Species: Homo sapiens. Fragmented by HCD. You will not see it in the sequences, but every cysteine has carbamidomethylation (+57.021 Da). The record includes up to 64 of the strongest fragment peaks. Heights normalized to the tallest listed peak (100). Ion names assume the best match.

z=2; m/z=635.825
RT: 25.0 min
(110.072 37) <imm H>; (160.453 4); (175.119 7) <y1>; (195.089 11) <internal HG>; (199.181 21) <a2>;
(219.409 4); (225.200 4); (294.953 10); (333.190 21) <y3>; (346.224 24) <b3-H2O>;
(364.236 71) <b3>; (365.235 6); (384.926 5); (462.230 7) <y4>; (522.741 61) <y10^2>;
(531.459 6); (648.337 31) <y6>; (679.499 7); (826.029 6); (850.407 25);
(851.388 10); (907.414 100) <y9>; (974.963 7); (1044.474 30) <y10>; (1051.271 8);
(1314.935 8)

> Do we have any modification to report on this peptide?
No, none to report.

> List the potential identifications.
1. LIHGSDSVESAR | 99%

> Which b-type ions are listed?
b3.